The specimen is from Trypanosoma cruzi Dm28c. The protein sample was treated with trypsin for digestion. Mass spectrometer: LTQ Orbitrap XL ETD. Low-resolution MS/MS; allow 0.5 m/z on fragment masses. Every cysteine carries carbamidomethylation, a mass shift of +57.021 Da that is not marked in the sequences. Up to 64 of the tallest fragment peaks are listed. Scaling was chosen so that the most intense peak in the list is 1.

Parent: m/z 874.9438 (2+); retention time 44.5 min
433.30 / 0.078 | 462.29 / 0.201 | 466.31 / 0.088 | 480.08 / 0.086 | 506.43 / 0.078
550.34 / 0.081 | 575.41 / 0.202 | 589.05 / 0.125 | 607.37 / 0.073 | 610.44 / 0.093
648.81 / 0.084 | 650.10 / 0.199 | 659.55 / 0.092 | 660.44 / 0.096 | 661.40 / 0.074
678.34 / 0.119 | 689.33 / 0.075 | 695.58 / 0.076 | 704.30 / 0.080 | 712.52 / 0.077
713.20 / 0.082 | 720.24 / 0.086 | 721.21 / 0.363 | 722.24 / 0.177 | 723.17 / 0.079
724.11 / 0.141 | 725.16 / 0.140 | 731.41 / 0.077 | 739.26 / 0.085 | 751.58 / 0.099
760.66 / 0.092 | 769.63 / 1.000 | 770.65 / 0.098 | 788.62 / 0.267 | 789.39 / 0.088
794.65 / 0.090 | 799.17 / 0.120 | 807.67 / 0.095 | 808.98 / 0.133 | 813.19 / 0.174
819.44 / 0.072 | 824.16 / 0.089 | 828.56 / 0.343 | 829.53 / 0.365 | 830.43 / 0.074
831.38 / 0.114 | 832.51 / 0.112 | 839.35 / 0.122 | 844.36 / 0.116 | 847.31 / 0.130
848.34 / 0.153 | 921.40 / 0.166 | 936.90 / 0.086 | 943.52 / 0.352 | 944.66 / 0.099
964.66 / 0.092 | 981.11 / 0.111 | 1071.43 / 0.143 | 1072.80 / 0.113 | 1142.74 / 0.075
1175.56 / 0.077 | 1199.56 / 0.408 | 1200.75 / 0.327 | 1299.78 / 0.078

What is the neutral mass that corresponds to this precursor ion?
Multiplying (m/z − 1.00728) by 2 gives a neutral mass of 1747.873 Da.

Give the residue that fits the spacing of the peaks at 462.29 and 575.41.
Subtraction gives 113.12, which matches the residue mass of leucine or isoleucine (L/I) (113.08).

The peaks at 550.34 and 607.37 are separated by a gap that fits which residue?
With a residue mass of 57.02, glycine (G) matches the gap of 57.03.

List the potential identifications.
AESYVGAQDPGVISVTR (secure, 99%)

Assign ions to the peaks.
mz,ion
433.30,b4-H2O
462.29,y4
550.34,b5
575.41,y5
607.37,b6
650.10,y13(2+)
678.34,b7
731.41,y7
828.56,y8
921.40,b9
943.52,y9
944.66,y9 iso1
1142.74,y11
1199.56,y12
1200.75,y12 iso1

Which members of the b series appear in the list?
b5, b6, b7 and b9.

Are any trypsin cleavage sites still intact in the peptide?
No missed sites.

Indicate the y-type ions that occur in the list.
y4, y5, y7, y8, y9, y11, y12 and y13.